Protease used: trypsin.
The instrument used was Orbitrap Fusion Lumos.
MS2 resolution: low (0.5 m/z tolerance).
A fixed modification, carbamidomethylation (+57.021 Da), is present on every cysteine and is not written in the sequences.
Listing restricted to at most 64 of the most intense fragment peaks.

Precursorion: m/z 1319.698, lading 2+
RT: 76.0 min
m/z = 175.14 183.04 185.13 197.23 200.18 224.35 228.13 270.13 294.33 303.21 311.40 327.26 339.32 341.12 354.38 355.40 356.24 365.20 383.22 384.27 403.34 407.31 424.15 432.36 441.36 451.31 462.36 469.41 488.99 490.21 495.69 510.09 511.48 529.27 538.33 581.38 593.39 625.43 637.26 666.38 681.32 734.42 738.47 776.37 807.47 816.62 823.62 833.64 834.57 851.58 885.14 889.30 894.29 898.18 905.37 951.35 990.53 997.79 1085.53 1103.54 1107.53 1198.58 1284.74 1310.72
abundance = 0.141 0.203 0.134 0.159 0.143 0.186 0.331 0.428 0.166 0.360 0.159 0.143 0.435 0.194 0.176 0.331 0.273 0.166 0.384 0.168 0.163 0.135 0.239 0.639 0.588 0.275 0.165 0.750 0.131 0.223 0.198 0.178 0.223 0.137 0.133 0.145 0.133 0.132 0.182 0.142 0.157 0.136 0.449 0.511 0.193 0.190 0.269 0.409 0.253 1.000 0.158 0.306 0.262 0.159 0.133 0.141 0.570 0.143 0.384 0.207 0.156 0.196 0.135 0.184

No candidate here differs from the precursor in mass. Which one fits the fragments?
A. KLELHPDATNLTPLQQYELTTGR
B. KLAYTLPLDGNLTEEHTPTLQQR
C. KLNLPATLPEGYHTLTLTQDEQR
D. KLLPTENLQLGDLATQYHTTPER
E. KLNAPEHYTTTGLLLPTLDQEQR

Pick C, KLNLPATLPEGYHTLTLTQDEQR. b and y ions matched: 3 for A, 5 for B, 15 for C, 2 for D and 5 for E.

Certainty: confident, 99%
Ion assignments:
851.58,b8
469.41,b4
432.36,y3
441.36,a4
990.53,y8
776.37,y6
738.47,b7
339.32,b3-NH3
833.64,b8-H2O
1085.53,y19++
303.21,y2
889.30,y7
451.31,b4-H2O
356.24,b3
823.62,a8
1103.54,y9
1310.72,precursor-H2O++
175.14,y1
529.27,y4-H2O
538.33,a5